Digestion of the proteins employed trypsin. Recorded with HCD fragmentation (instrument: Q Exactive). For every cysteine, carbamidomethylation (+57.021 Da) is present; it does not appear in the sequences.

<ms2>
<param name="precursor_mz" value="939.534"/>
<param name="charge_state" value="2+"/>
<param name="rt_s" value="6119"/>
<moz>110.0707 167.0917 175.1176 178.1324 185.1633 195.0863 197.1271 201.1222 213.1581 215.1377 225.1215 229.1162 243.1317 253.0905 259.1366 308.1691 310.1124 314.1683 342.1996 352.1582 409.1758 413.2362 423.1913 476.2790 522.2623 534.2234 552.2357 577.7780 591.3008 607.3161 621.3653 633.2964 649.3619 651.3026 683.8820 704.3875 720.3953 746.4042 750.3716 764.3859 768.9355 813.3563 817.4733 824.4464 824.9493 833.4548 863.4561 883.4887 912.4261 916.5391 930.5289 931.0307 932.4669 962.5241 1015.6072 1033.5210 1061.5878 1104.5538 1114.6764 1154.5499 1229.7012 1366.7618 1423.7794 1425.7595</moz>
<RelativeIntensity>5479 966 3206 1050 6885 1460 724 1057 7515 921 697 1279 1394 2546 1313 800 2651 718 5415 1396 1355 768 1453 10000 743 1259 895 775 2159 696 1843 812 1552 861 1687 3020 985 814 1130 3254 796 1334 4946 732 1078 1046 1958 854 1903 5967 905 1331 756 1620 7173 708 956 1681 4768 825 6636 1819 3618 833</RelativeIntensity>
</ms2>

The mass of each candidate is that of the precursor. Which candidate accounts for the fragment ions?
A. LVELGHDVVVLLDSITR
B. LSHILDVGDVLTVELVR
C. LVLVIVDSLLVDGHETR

LVELGHDVVVLLDSITR, choice A. Per candidate, the matched b and y ions number 21 for A, 3 for B and 3 for C.

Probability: 99%
Peak assignments: 175.1176 -> y1 +R; 476.2790 -> y4 +SIT; 591.3008 -> y5 +D; 704.3875 -> y6 +L; 817.4733 -> y7 +L; 916.5391 -> y8 +V; 1015.6072 -> y9 +V; 1114.6764 -> y10 +V; 1229.7012 -> y11 +D; 1366.7618 -> y12 +H; 683.8820 -> y12++; 1423.7794 -> y13 +G; 768.9355 -> y14++ +L; 833.4548 -> y15++ +E; 213.1581 -> b2 +LV; 342.1996 -> b3 +E; 649.3619 -> b6 +LGH; 764.3859 -> b7 +D; 863.4561 -> b8 +V; 962.5241 -> b9 +V; 1061.5878 -> b10 +V; 259.1366 -> y2-NH3; 824.4464 -> y15-H2O++; 824.9493 -> y15-NH3++; 185.1633 -> a2; 621.3653 -> a6; 930.5289 -> parent-H2O++; 167.0917 -> internal-GH-CO; 195.0863 -> internal-GH; 197.1271 -> internal-IT-H2O; 201.1222 -> internal-SI; 215.1377 -> internal-IT; 225.1215 -> internal-EL-H2O; 229.1162 -> internal-VE; 243.1317 -> internal-EL; 253.0905 -> internal-HD; 308.1691 -> internal-LGH; 310.1124 -> internal-GHD; 314.1683 -> internal-DVV; 352.1582 -> internal-HDV; 413.2362 -> internal-DVVV; 110.0707 -> immonium H; 931.0307 -> parent-H2O++ isotope